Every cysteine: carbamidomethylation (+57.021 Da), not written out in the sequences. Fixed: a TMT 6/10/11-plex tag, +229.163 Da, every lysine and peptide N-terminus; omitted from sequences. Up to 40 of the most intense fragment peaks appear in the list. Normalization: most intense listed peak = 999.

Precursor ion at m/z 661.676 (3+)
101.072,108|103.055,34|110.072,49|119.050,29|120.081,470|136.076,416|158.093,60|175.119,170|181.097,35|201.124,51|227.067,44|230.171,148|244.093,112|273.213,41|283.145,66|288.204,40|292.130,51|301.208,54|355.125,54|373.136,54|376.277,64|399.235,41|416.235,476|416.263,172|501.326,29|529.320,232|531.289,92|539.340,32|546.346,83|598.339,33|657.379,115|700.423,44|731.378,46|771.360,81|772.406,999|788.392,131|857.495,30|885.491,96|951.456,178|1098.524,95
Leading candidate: ADIQDIFYQEDQIR - firm, 99%
Modified residues: only the fixed ones
Monoisotopic mass: 1981.9948 Da
Intensity explained: 88%
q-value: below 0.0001
Measured neutral mass: 1982.006 Da
Identified fragments:
* 175.119 = y1+
* 288.204 = y2+
* 416.263 = y3+
* 531.289 = y4+
* 788.392 = y6+
* 951.456 = y7+
* 1098.524 = y8+
* 301.208 = b1+
* 416.235 = b2+
* 529.320 = b3+
* 657.379 = b4+
* 772.406 = b5+
* 885.491 = b6+
* 158.093 = y1-NH3+
* 399.235 = y3-NH3+
* 771.360 = y6-NH3+
* 273.213 = a1+
* 501.326 = a3+
* 857.495 = a6+
* 244.093 = internal QD
* 292.130 = internal YQ
* 355.125 = internal QED-H2O
* 373.136 = internal QED
* 101.072 = imm Q
* 120.081 = imm F
* 136.076 = imm Y
* 230.171 = tag ion

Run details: The material is from Mus musculus. Sample details: material: skeletal muscle. Digestion enzyme: trypsin. The instrument used was Q Exactive HF.